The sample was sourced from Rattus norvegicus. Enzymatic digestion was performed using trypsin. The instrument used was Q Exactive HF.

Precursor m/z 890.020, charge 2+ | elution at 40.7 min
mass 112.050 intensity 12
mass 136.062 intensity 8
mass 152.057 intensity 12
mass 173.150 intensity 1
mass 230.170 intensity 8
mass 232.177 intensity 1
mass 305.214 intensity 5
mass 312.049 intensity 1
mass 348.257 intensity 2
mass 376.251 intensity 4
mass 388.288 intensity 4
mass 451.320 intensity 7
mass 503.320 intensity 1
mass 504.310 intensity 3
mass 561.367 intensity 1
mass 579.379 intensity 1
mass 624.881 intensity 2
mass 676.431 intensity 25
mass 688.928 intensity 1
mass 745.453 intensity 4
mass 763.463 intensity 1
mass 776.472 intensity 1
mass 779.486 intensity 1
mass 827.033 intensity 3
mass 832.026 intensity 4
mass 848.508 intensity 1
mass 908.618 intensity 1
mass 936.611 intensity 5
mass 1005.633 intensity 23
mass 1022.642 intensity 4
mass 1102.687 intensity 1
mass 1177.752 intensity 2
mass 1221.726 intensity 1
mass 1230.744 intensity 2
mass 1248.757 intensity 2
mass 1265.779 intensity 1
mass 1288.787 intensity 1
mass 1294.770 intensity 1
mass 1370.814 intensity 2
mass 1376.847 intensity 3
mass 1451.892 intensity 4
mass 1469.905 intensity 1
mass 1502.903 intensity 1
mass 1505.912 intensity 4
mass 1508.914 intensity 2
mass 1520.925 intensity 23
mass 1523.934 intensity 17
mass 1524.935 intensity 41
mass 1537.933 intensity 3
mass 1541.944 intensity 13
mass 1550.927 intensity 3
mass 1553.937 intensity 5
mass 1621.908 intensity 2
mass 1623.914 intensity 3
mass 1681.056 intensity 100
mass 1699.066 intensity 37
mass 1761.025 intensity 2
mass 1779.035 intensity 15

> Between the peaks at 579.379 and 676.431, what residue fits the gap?
A residue mass of 97.053, that of proline (P), matches the observed gap of 97.052.

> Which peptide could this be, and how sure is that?
[+304.2071]-AQK[+304.2071]S[+79.9663]PQK[+304.2071]
P(correct): 99%

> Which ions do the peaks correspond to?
[(451.32, "y1"), (579.38, "y2"), (676.43, "y3"), (376.25, "b1"), (504.31, "b2"), (936.61, "b3"), (561.37, "y2-H2O"), (745.45, "y4-H3PO4"), (1177.75, "y5-H3PO4"), (1005.63, "b4-H3PO4"), (503.32, "b4-H3PO4++"), (1102.69, "b5-H3PO4"), (1230.74, "b6-H3PO4"), (348.26, "a1"), (908.62, "a3"), (1779.04, "p"), (305.21, "whole tag")]

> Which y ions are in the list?
y1, y2 and y3.